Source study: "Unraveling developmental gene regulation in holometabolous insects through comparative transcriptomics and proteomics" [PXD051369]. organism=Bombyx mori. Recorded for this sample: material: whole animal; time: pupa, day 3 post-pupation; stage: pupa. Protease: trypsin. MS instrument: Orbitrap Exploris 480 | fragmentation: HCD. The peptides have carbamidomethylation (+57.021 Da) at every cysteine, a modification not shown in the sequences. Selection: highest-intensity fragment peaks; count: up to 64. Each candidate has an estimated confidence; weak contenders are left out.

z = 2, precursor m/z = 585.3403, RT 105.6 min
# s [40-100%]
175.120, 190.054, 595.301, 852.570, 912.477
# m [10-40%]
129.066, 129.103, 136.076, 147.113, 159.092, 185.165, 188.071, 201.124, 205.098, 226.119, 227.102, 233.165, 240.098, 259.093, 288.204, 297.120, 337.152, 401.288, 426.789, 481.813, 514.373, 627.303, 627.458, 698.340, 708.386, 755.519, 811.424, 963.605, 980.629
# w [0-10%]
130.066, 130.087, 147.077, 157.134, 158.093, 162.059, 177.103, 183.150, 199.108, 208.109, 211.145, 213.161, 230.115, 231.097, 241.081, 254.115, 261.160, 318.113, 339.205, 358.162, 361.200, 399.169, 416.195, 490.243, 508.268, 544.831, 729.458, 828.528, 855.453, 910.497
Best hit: [Acetyl]-M[Oxidation]QPQILLLR
Est. probability: 0.99
Other contenders: none in contention
Mods: acetylation on the N-terminus and oxidation on M1 | Molecular formula: C52H92N14O14S | Precursor mass error: +1.9 ppm | Backbone bonds with an ion: 8 of 8 | Protein match: T-complex protein 1 subunit eta (A0A8R2APR7) | Observed mass: 1168.666 Da | Stretches of unproven order: none
Peak annotations: {"y1-NH3": 158.093, "a1": 162.059, "y1": 175.120, "b1": 190.054, "b2-CH4SO": 254.115, "y2": 288.204, "b2": 318.113, "int. PQI": 339.205, "y3": 401.288, "y7^2+": 426.789, "y4": 514.373, "y5": 627.458, "y6": 755.519, "y7": 852.570, "y8-NH3": 963.605, "y8": 980.629}